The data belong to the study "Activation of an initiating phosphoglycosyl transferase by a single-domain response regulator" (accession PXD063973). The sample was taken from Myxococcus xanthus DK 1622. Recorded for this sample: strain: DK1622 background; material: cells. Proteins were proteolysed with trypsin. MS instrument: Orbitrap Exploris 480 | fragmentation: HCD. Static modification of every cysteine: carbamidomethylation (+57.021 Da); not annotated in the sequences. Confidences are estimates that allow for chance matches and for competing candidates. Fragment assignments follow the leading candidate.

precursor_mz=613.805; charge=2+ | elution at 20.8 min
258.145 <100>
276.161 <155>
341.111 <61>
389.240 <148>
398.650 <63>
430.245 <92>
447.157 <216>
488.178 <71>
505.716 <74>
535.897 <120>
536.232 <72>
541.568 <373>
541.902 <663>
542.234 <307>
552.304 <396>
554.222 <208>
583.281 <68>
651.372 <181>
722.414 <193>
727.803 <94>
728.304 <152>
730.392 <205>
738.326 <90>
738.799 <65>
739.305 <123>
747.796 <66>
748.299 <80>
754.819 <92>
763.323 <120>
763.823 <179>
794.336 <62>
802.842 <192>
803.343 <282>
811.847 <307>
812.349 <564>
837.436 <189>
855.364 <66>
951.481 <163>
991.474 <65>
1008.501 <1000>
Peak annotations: 389.240 [y3 +IEK], 552.304 [y4 +Y], 651.372 [y5 +V], 722.414 [y6 +A], 837.436 [y7 +D], 951.481 [y8 +N], 1008.501 [y9 +G], 258.145 [y2-H2O], 991.474 [y9-NH3], 488.178 [b5-NH3]
Peptide: AFGNDAVYIEK
Match confidence: 0.99
Chemical formula: C56H83N13O18 | Explained intensity: 32% | From protein: Propionyl-CoA carboxylase, alpha subunit (pccA, Q1DDA2) | Protein's organism: Myxococcus xanthus | Measured neutral mass: 1225.595 Da | Peptide ends: one end was not made by the enzyme